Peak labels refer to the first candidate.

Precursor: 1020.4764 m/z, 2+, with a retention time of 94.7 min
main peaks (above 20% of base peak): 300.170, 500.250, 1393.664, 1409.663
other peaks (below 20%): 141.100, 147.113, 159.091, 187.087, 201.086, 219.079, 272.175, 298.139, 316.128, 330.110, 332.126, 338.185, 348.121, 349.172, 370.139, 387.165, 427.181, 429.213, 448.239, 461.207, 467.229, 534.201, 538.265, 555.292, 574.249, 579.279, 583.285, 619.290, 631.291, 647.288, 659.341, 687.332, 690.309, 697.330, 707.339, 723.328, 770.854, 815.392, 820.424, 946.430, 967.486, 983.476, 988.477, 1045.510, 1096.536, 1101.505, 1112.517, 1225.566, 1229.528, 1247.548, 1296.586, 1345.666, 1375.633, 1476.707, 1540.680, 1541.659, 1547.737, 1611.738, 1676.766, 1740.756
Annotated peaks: 147.113 y1; 349.172 y3; 448.239 y4; 579.279 y5; 707.339 y6; 820.424 y7; 967.486 y8; 1096.536 y9; 1225.566 y10; 1393.664 y12; 697.330 y12^2; 770.854 y13^2; 1611.738 y14; 300.170 b2; 429.213 b3; 500.250 b4; 647.288 b5; 690.309 y6-NH3; 1476.707 y13-CH4SO; 1547.737 y14-CH4SO; 583.285 b5-CH4SO; 272.175 a2; 619.290 a5; 988.477 p-CH4SO^2; 201.086 internal EA; 219.079 internal AM[+15.9949]; 298.139 internal PAE; 316.128 internal WE; 330.110 internal EAM[+15.9949]-H2O; 348.121 internal EAM[+15.9949]; 387.165 internal WEA; 427.181 internal PAEE; 534.201 internal WEAM[+15.9949]; 574.249 internal PAEEF; 687.332 internal PAEEFI; 159.091 W immonium
Candidates:
  LWEAM[+15.9949]PAEEFIQMVSDK - 0.99
Modified residues: oxidation on M5; Chemical formula: C91H138N20O29S2; Matched intensity: 71%; Bonds covered: 13 of 16; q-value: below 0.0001

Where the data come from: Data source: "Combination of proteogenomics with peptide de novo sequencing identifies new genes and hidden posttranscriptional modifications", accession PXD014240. Biological source: Sordaria macrospora. Sample details: strain: R19027 (wild type); genotype: wild type; genome: PRJNA391581; material: mycelium; time: 7 days; medium: BMM liquid medium; method: trypsin digestion, pH 8. Protein cleavage by trypsin.